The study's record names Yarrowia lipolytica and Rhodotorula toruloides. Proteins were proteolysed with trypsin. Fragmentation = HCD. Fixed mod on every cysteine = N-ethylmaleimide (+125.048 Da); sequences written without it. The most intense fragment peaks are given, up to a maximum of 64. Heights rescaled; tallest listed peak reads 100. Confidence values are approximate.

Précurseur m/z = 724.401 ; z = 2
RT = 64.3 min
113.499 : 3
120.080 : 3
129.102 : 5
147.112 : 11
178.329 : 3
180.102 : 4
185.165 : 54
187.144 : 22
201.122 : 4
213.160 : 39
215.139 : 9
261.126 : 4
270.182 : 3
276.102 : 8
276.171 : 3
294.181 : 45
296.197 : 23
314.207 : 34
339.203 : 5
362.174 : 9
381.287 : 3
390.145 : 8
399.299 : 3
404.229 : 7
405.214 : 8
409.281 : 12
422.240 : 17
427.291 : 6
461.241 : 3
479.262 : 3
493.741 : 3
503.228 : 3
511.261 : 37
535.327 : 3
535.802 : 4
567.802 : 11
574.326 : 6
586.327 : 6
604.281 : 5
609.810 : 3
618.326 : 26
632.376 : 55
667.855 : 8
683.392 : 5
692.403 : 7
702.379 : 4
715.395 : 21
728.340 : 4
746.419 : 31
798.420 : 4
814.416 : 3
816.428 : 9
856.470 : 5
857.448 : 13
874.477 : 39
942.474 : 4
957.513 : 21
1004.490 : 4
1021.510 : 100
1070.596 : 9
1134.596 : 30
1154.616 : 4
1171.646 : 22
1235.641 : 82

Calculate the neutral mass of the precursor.
1446.787 Da, from (m/z − 1.00728) × 2.

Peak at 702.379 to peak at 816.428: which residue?
The two peaks differ by 114.049; this matches asparagine (N), residue mass 114.043.

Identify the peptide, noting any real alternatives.
* IVTIM(ox)QNPLQFK 99%

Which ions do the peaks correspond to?
y8 1021.510
y10 1235.641
y5 632.376
a2 185.165
y2 294.181
y7 874.477
b2 213.160
y8^2+ 511.261
b3 314.207
y6 746.419
y9 1134.596
y10^2+ 618.326
b3-H2O 296.197
int TI-CO 187.144
y10-CH4SO 1171.646
y8-CH4SO 957.513
parent-H2O^2+ 715.395
y3 422.240
y7-NH3 857.448
b4-H2O 409.281
y1 147.112
y9^2+ 567.802
int TIM(ox) 362.174
y9-CH4SO 1070.596
b7 816.428
int TI 215.139
int M(ox)Q 276.102
y3-NH3 405.214
y11^2+ 667.855
int M(ox)QN 390.145
y3-H2O 404.229
parent-CH4SO^2+ 692.403
y10-CH4SO^2+ 586.327
b4 427.291
b5 574.326
int PLQ 339.203
y1-H2O 129.102
b7-H2O 798.420
y8-NH3 1004.490
b10 1154.616
int VT 201.122
int IM(ox) 261.126
y9-CH4SO^2+ 535.802
b6 702.379
y8-CH4SO^2+ 479.262
int VTIM(ox) 461.241
a4 399.299
int IM(ox)QN 503.228
y2-H2O 276.171
y4 535.327
Imm-F 120.080
y10-NH3^2+ 609.810

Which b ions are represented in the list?
b2, b3, b4, b5, b6, b7 and b10.

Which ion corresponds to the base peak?
m/z 1021.510 represents y8, namely the last 8 residues (MQNPLQFK), charge 1+.